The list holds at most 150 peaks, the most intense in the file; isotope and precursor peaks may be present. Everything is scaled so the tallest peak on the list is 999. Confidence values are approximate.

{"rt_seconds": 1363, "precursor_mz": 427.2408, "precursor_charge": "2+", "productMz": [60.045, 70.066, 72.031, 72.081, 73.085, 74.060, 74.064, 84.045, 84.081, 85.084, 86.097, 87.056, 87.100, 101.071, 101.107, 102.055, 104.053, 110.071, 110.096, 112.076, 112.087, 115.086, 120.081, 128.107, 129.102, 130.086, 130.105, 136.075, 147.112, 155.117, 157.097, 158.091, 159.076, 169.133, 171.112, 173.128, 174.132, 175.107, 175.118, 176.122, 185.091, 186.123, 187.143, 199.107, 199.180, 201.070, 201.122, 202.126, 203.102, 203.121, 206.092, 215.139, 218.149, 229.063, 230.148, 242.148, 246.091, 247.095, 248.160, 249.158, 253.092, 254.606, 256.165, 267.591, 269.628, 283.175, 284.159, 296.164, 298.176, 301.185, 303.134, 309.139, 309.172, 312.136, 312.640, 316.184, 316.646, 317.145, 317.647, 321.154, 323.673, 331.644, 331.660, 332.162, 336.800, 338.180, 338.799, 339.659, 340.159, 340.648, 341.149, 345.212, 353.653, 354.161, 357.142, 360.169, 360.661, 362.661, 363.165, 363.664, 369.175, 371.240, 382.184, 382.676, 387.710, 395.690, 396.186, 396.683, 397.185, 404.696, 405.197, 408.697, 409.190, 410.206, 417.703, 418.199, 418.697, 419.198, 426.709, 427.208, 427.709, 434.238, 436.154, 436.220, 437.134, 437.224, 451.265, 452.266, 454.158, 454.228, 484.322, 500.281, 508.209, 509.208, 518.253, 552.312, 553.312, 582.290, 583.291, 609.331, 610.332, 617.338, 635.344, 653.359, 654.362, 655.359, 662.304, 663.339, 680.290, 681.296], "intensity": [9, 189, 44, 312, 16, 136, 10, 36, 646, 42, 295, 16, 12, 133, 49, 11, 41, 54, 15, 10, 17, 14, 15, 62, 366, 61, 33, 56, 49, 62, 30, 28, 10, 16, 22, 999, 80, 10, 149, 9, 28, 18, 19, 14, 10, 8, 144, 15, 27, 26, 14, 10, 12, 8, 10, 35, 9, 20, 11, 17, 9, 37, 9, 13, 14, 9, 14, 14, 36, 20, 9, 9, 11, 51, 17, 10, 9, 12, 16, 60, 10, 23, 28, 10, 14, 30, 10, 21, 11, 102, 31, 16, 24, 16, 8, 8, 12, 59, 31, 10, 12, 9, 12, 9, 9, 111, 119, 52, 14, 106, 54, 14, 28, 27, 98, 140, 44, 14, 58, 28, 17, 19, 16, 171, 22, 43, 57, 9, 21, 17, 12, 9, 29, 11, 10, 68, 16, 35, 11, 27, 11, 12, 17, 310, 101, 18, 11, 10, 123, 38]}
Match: TVTTLYR (confidence 98%)
PTMs: none | Elemental formula: C38H64N10O12 | Share of listed intensity explained: 41% | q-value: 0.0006 | Order not shown by the fragments: T1-V2
Peaks accounted for:
72.081 → imm. V
73.085 → imm. V iso1
74.060 → a1+
86.097 → imm. L/I
87.100 → imm. L/I iso1
112.087 → imm. R-NH3
136.075 → imm. Y
158.091 → y1-NH3+
173.128 → a2+
174.132 → a2+ iso1
175.107 → int. TT-CO
175.118 → y1+
176.122 → y1+ iso1
185.091 → int. TT-H2O
187.143 → int. TL-CO
201.122 → b2+
202.126 → b2+ iso1
203.102 → int. TT
215.139 → int. TL
284.159 → b3-H2O+
298.176 → int. TTL-H2O
316.184 → int. TTL
321.154 → y2-NH3+
338.180 → y2+
434.238 → y3-NH3+
451.265 → y3+
452.266 → y3+ iso1
552.312 → y4+
553.312 → y4+ iso1
635.344 → y5-H2O+
653.359 → y5+
654.362 → y5+ iso1
655.359 → y5+ iso2

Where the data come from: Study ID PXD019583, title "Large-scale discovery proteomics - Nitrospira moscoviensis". Sampled organism(s): Nitrospira moscoviensis. Sample conditions: run type: fraction series; strain: M-1; genome: NZ_CP011801.1; material: cells; medium: NOB mineral salts medium with nitrite; setting: membrane bioreactor, steady state; extract: soluble protein fraction, high pH reversed-phase fractionated; fraction: high pH fraction 3. Digestion was done with trypsin. Source instrument: Q Exactive.